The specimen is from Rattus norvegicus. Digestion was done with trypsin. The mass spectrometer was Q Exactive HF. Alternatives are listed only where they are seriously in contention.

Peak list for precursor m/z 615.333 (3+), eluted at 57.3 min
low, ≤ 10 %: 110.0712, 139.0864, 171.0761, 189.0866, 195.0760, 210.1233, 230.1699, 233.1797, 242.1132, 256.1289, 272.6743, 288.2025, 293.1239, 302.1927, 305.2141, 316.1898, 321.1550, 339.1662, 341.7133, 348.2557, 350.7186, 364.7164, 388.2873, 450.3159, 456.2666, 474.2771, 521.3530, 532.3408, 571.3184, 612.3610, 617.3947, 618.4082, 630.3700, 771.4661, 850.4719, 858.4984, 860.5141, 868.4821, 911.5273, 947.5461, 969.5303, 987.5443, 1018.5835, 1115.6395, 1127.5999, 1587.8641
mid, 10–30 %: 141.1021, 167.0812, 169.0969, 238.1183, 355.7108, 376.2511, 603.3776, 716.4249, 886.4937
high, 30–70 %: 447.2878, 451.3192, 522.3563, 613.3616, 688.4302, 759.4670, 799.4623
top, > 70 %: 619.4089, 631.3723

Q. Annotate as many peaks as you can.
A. {"y_1": 451.32, "y_2": 522.36, "y_3": 619.41, "b_1": 376.25, "b_2": 447.29, "b_4": 631.37, "b_6": 799.46, "b_7": 886.49, "b_8": 987.54, "y_4-H3PO4": 688.43, "y_5-H3PO4": 759.47, "y_6-H3PO4": 860.51, "y_7-H3PO4": 947.55, "y_7-H3PO4²⁺": 474.28, "y_8-H3PO4": 1018.58, "y_9-H3PO4": 1115.64, "b_4-H2O": 613.36, "b_7-H2O": 868.48, "b_8-H2O": 969.53, "b_10-H3PO4": 1127.60, "a_1": 348.26, "a_4": 603.38, "a_6": 771.47, "a_7": 858.50, "int AP-CO": 141.10, "int AP": 169.10, "int ST-H2O": 171.08, "int ST": 189.09, "int APS-H2O": 238.12, "int APS": 256.13, "tag ion": 305.21}

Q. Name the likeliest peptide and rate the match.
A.
1) [+304.2071]-AAPSPASTAS[+79.9663]PAK[+304.2071] (very strong, 99%)

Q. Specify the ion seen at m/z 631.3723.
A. m/z 631.3723 is b_4: the first 4 residues (AAPS), charge 1+.

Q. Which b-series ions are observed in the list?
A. b1, b2, b4, b6, b7 and b8.